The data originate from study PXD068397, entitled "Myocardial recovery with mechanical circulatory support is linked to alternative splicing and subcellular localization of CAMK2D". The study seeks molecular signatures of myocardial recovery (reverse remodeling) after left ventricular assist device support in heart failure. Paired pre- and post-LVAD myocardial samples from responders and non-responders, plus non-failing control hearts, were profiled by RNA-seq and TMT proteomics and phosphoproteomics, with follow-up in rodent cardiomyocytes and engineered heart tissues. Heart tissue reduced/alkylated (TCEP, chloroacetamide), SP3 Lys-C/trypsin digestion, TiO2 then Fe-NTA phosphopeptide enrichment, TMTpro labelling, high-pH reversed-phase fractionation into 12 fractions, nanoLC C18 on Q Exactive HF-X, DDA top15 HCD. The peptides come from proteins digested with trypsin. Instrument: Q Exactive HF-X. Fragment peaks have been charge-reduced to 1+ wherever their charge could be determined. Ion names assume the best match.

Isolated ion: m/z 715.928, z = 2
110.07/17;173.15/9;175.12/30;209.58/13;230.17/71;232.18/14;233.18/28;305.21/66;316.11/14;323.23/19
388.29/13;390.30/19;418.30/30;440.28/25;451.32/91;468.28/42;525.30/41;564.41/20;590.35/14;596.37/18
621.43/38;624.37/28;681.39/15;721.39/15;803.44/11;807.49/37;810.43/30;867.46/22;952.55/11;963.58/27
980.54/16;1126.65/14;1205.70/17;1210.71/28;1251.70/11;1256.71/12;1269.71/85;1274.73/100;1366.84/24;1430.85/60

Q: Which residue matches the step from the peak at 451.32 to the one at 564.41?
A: Measured gap 113.09 versus residue mass 113.08: a match to leucine or isoleucine (L/I).

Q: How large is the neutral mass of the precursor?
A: (m/z − 1.00728) × 2 = 1429.841 Da.

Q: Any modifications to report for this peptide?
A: Yes, report a TMTpro tag on the N-terminus and a TMTpro tag on K8.

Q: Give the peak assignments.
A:
305.21 → tag ion
440.28 → a1
451.32 → y1
468.28 → b1
525.30 → b2
564.41 → y2
596.37 → a3
621.43 → y3
624.37 → b3
681.39 → b4
807.49 → y5
810.43 → b5
867.46 → b6
952.55 → a7
963.58 → y7
980.54 → b7
1430.85 → prec

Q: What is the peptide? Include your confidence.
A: (+304.21)-YGVGEGLK(+304.21)
Posterior probability: 0.99
Alternatives: n/a

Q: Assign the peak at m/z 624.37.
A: The ion b3 gives the peak at m/z 624.37; it corresponds to the first 3 residues (YGV), charge 1+.

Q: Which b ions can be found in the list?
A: b1, b2, b3, b4, b5, b6 and b7.

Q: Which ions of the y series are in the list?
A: y1, y2, y3, y5 and y7.

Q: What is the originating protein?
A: Titin (TTN, Q8WZ42), residues 21083 to 21090.